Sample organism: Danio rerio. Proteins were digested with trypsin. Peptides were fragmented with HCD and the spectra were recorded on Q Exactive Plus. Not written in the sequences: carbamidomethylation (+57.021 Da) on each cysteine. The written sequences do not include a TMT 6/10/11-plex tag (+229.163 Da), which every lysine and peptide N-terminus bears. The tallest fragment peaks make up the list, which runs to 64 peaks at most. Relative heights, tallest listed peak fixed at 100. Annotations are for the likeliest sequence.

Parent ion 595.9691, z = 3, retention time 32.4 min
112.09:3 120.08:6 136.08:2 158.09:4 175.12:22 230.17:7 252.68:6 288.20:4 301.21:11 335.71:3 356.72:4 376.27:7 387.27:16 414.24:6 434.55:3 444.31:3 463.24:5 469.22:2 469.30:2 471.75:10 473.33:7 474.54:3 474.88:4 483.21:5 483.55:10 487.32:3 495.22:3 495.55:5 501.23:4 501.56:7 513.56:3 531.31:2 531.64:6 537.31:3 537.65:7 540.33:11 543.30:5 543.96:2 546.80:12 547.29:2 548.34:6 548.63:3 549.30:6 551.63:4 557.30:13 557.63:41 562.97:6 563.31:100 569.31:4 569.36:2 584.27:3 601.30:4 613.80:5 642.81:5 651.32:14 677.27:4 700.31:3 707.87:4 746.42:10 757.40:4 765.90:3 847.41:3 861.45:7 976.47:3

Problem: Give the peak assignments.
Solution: y1 = 175.12, y3 = 387.27, y6 = 746.42, y7 = 861.45, y8 = 976.47, b2 = 487.32, b9^2 = 700.31, y1-NH3 = 158.09, y10-H3PO4^2 = 601.30, b4-H3PO4^2 = 356.72, b5-H3PO4^2 = 414.24, b6-H3PO4^2 = 471.75, b9-H3PO4^2 = 651.32, b10-H3PO4^2 = 707.87, b11-H3PO4^2 = 757.40, p-H3PO4^3 = 563.31, Imm-R-NH3 = 112.09, tag ion = 230.17

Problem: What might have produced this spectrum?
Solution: TRS(ph)RDDLMDLVR, 98%

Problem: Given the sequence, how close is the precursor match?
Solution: Error in ppm: +2.7 (calculated m/z 595.9675).